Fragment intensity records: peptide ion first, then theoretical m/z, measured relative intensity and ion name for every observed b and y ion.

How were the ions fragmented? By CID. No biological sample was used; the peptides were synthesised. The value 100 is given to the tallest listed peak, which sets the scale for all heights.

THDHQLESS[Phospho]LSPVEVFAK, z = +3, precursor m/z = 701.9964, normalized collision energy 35
[218.150,1%] <y2> / [239.114,3%] <b2> / [297.168,1%] <y5^2> / [310.133,4%] <b5^2> / [346.703,2%] <y6^2> / [354.141,3%] <b3> / [365.218,6%] <y3> / [366.675,9%] <b6^2> /
[395.229,30%] <y7^2> / [431.196,25%] <b7^2> / [438.745,6%] <y8^2> / [464.287,8%] <y4> / [474.712,10%] <b8^2> / [491.200,7%] <b4> / [495.287,2%] <y9^2> / [558.211,7%] <b9^2> /
[578.786,5%] <y10^2> / [593.329,10%] <y5> / [614.753,7%] <b10^2> / [619.258,7%] <b5> / [622.302,7%] <y11^2> / [658.269,46%] <b11^2> / [686.823,9%] <y12^2> / [692.398,23%] <y6> /
[732.342,7%] <b6> / [743.365,12%] <y13^2> / [756.330,4%] <b13^2> / [789.451,100%] <y7> / [807.395,5%] <y14^2> / [820.851,3%] <b14^2> / [861.385,17%] <b7> / [870.385,10%] <b15^2> /
[875.924,5%] <y15^2> / [876.483,48%] <y8> / [933.438,7%] <y16^2> / [943.920,4%] <b16^2> / [948.417,4%] <b8> / [979.438,6%] <b17^2> / [989.567,8%] <y9> / [1001.967,1%] <y17^2> /
[1156.565,2%] <y10> / [1228.499,1%] <b10> / [1243.597,2%] <y11> / [1315.531,2%] <b11>

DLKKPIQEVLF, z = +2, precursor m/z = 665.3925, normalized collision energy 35
[229.118,9%] <b2> / [279.170,21%] <y2> / [357.213,12%] <b3> / [378.239,2%] <y3> / [476.777,7%] <b8^2> / [485.308,15%] <b4> / [487.289,2%] <y8^2> / [507.281,4%] <y4> /
[526.311,58%] <b9^2> / [551.337,24%] <y9^2> / [582.853,100%] <b10^2> / [607.879,83%] <y10^2> / [635.340,6%] <y5> / [695.445,41%] <b6> / [748.424,2%] <y6> / [823.504,49%] <b7> /
[845.477,23%] <y7> / [952.546,21%] <b8> / [973.572,30%] <y8> / [1051.615,48%] <b9> / [1101.667,6%] <y9> / [1164.699,4%] <b10>

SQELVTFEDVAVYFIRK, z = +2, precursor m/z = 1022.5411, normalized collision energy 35
[303.214,3%] <y2> / [345.140,17%] <b3> / [416.298,11%] <y3> / [458.225,19%] <b4> / [555.819,4%] <y9^2> / [557.293,21%] <b5> / [563.366,41%] <y4> / [620.340,4%] <y10^2> /
[658.341,11%] <b6> / [693.874,4%] <y11^2> / [726.430,100%] <y5> / [744.398,17%] <y12^2> / [793.932,6%] <y13^2> / [805.409,10%] <b7> / [825.498,42%] <y6> / [896.535,55%] <y7> /
[914.996,12%] <y15^2> / [934.452,14%] <b8> / [949.488,7%] <b16^2> / [979.025,3%] <y16^2> / [995.604,91%] <y8> / [1049.479,9%] <b9> / [1110.631,40%] <y9> / [1148.547,9%] <b10> /
[1219.584,10%] <b11> / [1239.673,43%] <y10> / [1318.652,11%] <b12> / [1386.742,35%] <y11> / [1481.716,3%] <b13> / [1487.789,72%] <y12> / [1586.858,13%] <y13> / [1628.784,1%] <b14> /
[1699.942,3%] <y14> / [1828.984,2%] <y15> / [1897.969,1%] <b16>

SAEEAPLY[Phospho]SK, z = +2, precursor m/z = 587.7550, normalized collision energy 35
[234.145,7%] <y2> / [288.119,8%] <b3> / [344.159,14%] <y5^2> / [379.678,4%] <y6^2> / [417.162,13%] <b4> / [477.174,9%] <y3> / [488.199,29%] <b5> / [508.720,20%] <y8^2> /
[544.239,2%] <y9^2> / [687.311,100%] <y5> / [698.336,3%] <b7> / [758.348,40%] <y6> / [887.391,8%] <y7> / [941.365,5%] <b8> / [1016.434,3%] <y8>

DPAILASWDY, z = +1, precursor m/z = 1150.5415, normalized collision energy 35
[397.208,11%] <b4> / [483.187,2%] <y3> / [510.292,33%] <b5> / [570.219,2%] <y4> / [581.329,67%] <b6> / [641.257,2%] <y5> / [668.361,80%] <b7> / [754.341,21%] <y6> /
[854.441,93%] <b8> / [867.425,11%] <y7> / [938.462,7%] <y8> / [969.468,100%] <b9>

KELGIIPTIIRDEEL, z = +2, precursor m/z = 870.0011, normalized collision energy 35
[258.145,1%] <b2> / [371.229,5%] <b3> / [428.250,2%] <b4> / [541.334,10%] <b5> / [617.898,2%] <b11^2> / [654.419,26%] <b6> / [656.380,1%] <y11^2> / [661.315,4%] <y5> /
[675.411,7%] <b12^2> / [739.932,7%] <b13^2> / [751.471,1%] <b7> / [774.399,5%] <y6> / [804.454,14%] <b14^2> / [805.954,1%] <y14^2> / [852.519,6%] <b8> / [887.483,2%] <y7> /
[965.603,3%] <b9> / [988.531,3%] <y8> / [1078.687,2%] <b10> / [1085.584,100%] <y9> / [1198.668,31%] <y10> / [1311.752,3%] <y11> / [1349.815,1%] <b12> / [1368.773,8%] <y12> /
[1481.857,8%] <y13> / [1610.900,3%] <y14>

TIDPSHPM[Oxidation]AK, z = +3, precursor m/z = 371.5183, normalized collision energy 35
[215.139,11%] <b2> / [330.166,2%] <b3> / [343.668,2%] <y6^2> / [365.185,3%] <y3> / [392.195,12%] <y7^2> / [449.708,100%] <y8^2> / [462.238,2%] <y4> / [506.250,4%] <y9^2>

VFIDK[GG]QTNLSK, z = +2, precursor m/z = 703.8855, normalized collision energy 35
[234.145,9%] <y2> / [247.144,15%] <b2> / [345.693,2%] <y6^2> / [347.229,11%] <y3> / [359.200,1%] <b5^2> / [360.228,4%] <b3> / [461.272,13%] <y4> / [466.762,6%] <y7^2> /
[475.255,11%] <b4> / [524.275,17%] <y8^2> / [562.320,24%] <y5> / [580.817,100%] <y9^2> / [587.317,2%] <b9^2> / [630.833,5%] <b10^2> / [654.351,44%] <y10^2> / [690.378,30%] <y6> /
[717.393,10%] <b5> / [845.452,13%] <b6> / [932.516,30%] <y7> / [946.499,9%] <b7> / [1047.543,56%] <y8> / [1060.542,7%] <b8> / [1160.627,23%] <y9> / [1173.626,16%] <b9> /
[1260.658,12%] <b10>

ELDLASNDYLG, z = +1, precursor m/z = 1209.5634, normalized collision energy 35
[542.282,3%] <b5> / [581.257,1%] <y5> / [629.314,4%] <b6> / [668.289,9%] <y6> / [739.326,5%] <y7> / [743.357,4%] <b7> / [852.410,5%] <y8> / [858.384,13%] <b8> /
[967.437,4%] <y9> / [1021.447,62%] <b9> / [1134.531,100%] <b10>

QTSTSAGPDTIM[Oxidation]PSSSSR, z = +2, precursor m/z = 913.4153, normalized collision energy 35
[349.183,3%] <y3> / [418.193,1%] <b4> / [436.215,4%] <y4> / [505.225,2%] <b5> / [523.247,4%] <y5> / [576.262,3%] <b6> / [597.277,4%] <y11^2> / [620.300,100%] <y6> /
[625.788,3%] <y12^2> / [633.284,2%] <b7> / [661.306,4%] <y13^2> / [704.822,5%] <y14^2> / [755.346,3%] <y15^2> / [767.335,49%] <y7> / [798.862,8%] <y16^2> / [845.364,5%] <b9> /
[849.386,2%] <y17^2> / [880.419,9%] <y8> / [981.467,13%] <y9> / [1059.495,6%] <b11> / [1096.494,1%] <y10> / [1193.547,34%] <y11> / [1206.531,18%] <b12> / [1250.568,58%] <y12> /
[1321.605,18%] <y13> / [1390.615,2%] <b14> / [1408.637,9%] <y14> / [1477.647,1%] <b15> / [1509.685,3%] <y15> / [1596.717,4%] <y16> / [1651.712,1%] <b17>

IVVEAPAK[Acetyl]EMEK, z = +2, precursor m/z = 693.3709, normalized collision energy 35
[213.160,5%] <b2> / [276.155,1%] <y2> / [312.228,5%] <b3> / [407.196,2%] <y3> / [437.721,2%] <y7^2> / [441.271,11%] <b4> / [473.239,3%] <y8^2> / [512.308,33%] <b5> /
[536.238,6%] <y4> / [537.760,1%] <y9^2> / [587.295,45%] <y10^2> / [609.361,1%] <b6> / [636.829,2%] <y11^2> / [680.398,2%] <b7> / [706.344,2%] <y5> / [777.381,2%] <y6> /
[850.503,5%] <b8> / [874.434,100%] <y7> / [945.471,43%] <y8> / [979.546,2%] <b9> / [1074.514,23%] <y9> / [1110.586,2%] <b10> / [1173.582,27%] <y10> / [1239.629,3%] <b11>

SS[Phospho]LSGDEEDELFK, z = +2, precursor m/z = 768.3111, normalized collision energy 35
[294.181,13%] <y2> / [368.122,27%] <b3> / [390.692,2%] <y6^2> / [407.265,14%] <y3> / [455.154,40%] <b4> / [512.175,3%] <b5> / [536.308,13%] <y4> / [541.238,3%] <y9^2> /
[584.754,9%] <y10^2> / [627.202,7%] <b6> / [641.296,35%] <y11^2> / [651.335,24%] <y5> / [724.795,43%] <y12^2> / [756.245,9%] <b7> / [780.377,20%] <y6> / [885.287,4%] <b8> /
[909.420,22%] <y7> / [1000.314,4%] <b9> / [1024.447,21%] <y8> / [1081.468,56%] <y9> / [1129.357,3%] <b10> / [1168.500,100%] <y10> / [1242.441,5%] <b11> / [1281.584,4%] <y11> /
[1389.509,6%] <b12>

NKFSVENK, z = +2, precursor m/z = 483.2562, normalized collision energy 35
[147.113,1%] <y1> / [243.145,19%] <b2> / [261.156,24%] <y2> / [390.214,21%] <b3> / [426.235,16%] <y7^2> / [477.246,3%] <b4> / [489.267,2%] <y4> / [576.299,45%] <y5> /
[705.357,20%] <b6> / [723.367,100%] <y6> / [819.400,4%] <b7>

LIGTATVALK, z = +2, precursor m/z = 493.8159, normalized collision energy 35
[227.175,22%] <b2> / [284.197,1%] <b3> / [331.234,1%] <y3> / [385.245,3%] <b4> / [437.274,1%] <y9^2> / [456.282,2%] <b5> / [531.350,3%] <y5> / [602.387,6%] <y6> /
[703.435,3%] <y7> / [760.456,100%] <y8> / [840.519,1%] <b9> / [873.540,2%] <y9>